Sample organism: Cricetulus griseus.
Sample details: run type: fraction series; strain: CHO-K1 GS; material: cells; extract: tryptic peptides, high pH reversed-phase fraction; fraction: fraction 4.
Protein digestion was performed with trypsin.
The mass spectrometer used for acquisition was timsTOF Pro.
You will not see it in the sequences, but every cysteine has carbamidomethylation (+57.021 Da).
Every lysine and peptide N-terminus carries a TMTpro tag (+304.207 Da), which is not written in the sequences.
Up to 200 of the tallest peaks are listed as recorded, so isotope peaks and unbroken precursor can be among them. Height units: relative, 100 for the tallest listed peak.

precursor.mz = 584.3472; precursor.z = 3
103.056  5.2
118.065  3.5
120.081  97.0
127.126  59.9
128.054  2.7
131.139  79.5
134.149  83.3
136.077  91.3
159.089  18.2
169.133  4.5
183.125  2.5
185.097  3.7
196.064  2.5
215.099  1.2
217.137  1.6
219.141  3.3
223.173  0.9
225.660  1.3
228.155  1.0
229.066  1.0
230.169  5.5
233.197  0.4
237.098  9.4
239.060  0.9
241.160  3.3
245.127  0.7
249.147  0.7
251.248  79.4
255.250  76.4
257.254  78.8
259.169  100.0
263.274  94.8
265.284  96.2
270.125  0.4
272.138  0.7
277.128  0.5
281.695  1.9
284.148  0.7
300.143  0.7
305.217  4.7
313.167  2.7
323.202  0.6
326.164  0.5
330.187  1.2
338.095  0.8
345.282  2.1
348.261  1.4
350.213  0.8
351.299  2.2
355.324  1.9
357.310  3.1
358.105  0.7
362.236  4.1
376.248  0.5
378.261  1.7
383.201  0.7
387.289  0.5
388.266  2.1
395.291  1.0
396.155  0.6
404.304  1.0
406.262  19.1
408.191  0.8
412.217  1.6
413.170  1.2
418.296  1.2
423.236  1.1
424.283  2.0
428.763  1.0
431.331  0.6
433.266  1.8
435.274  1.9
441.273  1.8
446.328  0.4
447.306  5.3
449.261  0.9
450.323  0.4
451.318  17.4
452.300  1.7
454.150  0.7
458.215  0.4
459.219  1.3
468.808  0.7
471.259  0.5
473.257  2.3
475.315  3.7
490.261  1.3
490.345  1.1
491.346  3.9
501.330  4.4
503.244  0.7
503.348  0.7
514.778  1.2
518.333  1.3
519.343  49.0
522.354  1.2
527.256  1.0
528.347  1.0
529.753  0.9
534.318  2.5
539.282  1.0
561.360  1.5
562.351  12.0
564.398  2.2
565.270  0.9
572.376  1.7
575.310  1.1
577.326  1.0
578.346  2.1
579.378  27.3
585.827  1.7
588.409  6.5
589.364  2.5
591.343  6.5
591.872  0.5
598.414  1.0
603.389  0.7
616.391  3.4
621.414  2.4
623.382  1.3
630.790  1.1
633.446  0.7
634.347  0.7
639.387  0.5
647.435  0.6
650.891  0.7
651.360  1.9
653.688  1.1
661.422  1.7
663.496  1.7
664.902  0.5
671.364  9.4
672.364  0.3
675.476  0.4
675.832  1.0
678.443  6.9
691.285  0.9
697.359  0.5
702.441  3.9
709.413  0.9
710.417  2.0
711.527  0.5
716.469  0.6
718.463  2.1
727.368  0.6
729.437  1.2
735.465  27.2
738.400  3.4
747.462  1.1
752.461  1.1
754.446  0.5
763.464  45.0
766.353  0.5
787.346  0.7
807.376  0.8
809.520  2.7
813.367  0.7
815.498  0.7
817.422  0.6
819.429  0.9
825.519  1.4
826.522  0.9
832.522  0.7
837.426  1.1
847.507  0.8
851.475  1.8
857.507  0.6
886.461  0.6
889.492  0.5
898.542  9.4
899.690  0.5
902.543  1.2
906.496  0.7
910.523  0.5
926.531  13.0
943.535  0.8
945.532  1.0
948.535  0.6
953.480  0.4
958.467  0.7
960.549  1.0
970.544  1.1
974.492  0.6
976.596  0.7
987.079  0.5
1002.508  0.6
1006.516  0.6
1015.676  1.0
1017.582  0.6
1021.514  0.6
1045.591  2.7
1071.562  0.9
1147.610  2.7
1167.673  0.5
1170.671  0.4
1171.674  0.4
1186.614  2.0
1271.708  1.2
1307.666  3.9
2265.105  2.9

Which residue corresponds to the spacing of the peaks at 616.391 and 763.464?
The distance between the peaks is 147.073, which fits the residue mass of phenylalanine (F), 147.068.

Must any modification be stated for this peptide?
Negative.

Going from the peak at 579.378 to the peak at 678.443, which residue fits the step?
A difference of 99.065 is observed; it matches valine (V), residue mass 99.068.

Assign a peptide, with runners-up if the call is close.
1) TLPFYFVQK (confidence 0.99)

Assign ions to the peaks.
y(1) (451.318) | y(2) (579.378) | y(3) (678.443) | y(4) (825.519) | y(8)^3 (449.261) | b(1) (406.262) | b(2) (519.343) | b(3) (616.391) | b(4) (763.464) | b(5) (926.531) | y(2)-17 (562.351) | y(3)-17 (661.422) | b(2)-18 (501.330) | a(1) (378.261) | a(2) (491.346) | a(3) (588.409) | a(4) (735.465) | parent-18^3 (578.346) | int(PFY) (408.191) | Imm-F (120.081) | Imm-Y (136.077) | reporter ion (127.126) | reporter ion (131.139) | reporter ion (134.149) | y(4) 13C (826.522)